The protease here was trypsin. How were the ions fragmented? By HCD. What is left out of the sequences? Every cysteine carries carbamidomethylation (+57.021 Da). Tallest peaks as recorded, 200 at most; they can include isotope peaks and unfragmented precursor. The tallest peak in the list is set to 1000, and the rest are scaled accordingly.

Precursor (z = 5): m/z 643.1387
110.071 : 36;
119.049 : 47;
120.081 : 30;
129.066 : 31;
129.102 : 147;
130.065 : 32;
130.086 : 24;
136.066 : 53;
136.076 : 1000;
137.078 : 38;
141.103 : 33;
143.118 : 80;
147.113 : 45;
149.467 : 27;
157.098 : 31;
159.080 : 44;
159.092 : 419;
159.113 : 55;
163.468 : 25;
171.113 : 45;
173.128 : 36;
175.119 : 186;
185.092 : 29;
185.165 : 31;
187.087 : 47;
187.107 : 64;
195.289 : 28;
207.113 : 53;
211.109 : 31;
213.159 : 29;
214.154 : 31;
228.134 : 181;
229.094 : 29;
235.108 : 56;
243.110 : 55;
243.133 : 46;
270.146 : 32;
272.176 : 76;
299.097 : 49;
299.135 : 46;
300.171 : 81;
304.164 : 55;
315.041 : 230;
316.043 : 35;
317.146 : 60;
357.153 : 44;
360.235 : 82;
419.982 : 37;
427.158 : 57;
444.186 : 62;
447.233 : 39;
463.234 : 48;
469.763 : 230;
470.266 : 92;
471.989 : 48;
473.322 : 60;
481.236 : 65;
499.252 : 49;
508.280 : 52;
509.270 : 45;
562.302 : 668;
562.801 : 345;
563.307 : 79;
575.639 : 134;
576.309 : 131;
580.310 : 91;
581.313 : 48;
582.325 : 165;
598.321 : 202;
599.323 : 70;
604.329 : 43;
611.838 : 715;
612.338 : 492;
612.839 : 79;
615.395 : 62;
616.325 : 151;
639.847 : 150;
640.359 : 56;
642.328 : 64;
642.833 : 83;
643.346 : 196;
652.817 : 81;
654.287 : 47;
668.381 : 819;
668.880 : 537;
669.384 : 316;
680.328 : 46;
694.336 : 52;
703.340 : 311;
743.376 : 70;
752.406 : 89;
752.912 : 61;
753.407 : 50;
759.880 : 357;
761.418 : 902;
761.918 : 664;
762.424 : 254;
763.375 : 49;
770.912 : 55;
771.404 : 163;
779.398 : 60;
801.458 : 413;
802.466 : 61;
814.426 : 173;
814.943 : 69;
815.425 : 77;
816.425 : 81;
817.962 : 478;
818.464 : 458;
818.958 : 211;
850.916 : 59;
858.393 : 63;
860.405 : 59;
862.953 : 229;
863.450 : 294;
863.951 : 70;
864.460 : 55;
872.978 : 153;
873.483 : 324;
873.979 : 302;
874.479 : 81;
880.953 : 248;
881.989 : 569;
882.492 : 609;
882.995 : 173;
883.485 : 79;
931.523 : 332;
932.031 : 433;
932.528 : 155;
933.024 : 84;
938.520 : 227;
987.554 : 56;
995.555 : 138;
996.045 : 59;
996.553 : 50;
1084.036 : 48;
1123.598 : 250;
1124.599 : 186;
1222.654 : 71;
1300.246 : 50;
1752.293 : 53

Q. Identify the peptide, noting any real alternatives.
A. VSTGASLYAGSNNQVQLWLVGQHGEAALGKR (0.99)

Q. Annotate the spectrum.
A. 175.119 -> y1, 360.235 -> y3, 473.322 -> y4, 615.395 -> y6, 801.458 -> y8, 938.520 -> y9, 469.763 -> y9²⁺, 1123.598 -> y11, 562.302 -> y11²⁺, 1222.654 -> y12, 611.838 -> y12²⁺, 668.381 -> y13²⁺, 761.418 -> y14²⁺, 817.962 -> y15²⁺, 881.989 -> y16²⁺, 931.523 -> y17²⁺, 995.555 -> y18²⁺, 187.107 -> b2, 616.325 -> b7, 779.398 -> b8, 752.406 -> y14-H2O²⁺, 872.978 -> y16-H2O²⁺, 873.483 -> y16-NH3²⁺, 270.146 -> b3-H2O, 598.321 -> b7-H2O, 159.113 -> a2, 129.066 -> int. GA, 129.102 -> int. VG-CO, 143.118 -> int. LG-CO, 157.098 -> int. VG, 171.113 -> int. LG, 185.165 -> int. LV-CO, 207.113 -> int. YA-CO, 213.159 -> int. LV, 228.134 -> int. QV, 229.094 -> int. NN, 235.108 -> int. YA, 243.110 -> int. NQ, 272.176 -> int. LW-CO, 300.171 -> int. LW, 317.146 -> int. STGA, 357.153 -> int. NNQ, 444.186 -> int. SNNQ, 110.071 -> imm H, 136.076 -> imm Y, 159.092 -> imm W, 137.078 -> imm Y 13C, 470.266 -> y9²⁺ 13C, 562.801 -> y11²⁺ 13C, 563.307 -> y11²⁺ 13C2, 599.323 -> b7-H2O 13C, 612.338 -> y12²⁺ 13C, 612.839 -> y12²⁺ 13C2, 668.880 -> y13²⁺ 13C, 669.384 -> y13²⁺ 13C2, 752.912 -> y14-H2O²⁺ 13C, 753.407 -> y14-H2O²⁺ 13C2, 761.918 -> y14²⁺ 13C, 762.424 -> y14²⁺ 13C2, 802.466 -> y8 13C, 818.464 -> y15²⁺ 13C, 818.958 -> y15²⁺ 13C2, 873.979 -> y16-NH3²⁺ 13C, 874.479 -> y16-NH3²⁺ 13C2, 882.492 -> y16²⁺ 13C, 882.995 -> y16²⁺ 13C2, 932.031 -> y17²⁺ 13C, 932.528 -> y17²⁺ 13C2, 933.024 -> y17²⁺ 13C3, 1124.599 -> y11 13C